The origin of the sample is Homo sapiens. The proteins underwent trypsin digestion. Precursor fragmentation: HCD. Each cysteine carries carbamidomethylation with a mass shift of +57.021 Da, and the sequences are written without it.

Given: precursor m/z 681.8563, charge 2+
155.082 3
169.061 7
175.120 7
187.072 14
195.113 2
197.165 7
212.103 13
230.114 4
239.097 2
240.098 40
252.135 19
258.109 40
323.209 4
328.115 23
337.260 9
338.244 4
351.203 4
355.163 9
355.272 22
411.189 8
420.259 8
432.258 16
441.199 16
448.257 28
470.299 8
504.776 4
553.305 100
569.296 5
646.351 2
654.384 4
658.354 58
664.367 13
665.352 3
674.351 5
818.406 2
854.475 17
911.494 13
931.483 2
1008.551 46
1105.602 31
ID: [Acetyl]-GSAPPGPVPEGSIR, very high, 99%
PTMs: acetylation on the N-terminus; Chemical formula: C59H95N17O20; Error: +3.0 ppm; Protein match: Glutathione S-transferase omega-1 (GSTO1, P78417); Location: 12-25; Species: Homo sapiens; Observed mass: 1361.698 Da
Fragment annotation: 155.08 is PG internal; 169.06 is b2-H2O; 175.12 is y1; 187.07 is b2; 195.11 is PP internal; 230.11 is a3; 240.10 is b3-H2O; 252.14 is PPG internal; 258.11 is b3; 351.20 is PGPV internal; 355.16 is b4; 432.26 is y4; 448.26 is PPGPV internal; 504.78 is y10++; 553.31 is y11++; 658.35 is y6; 854.48 is y8; 911.49 is y9; 1008.55 is y10; 1105.60 is y11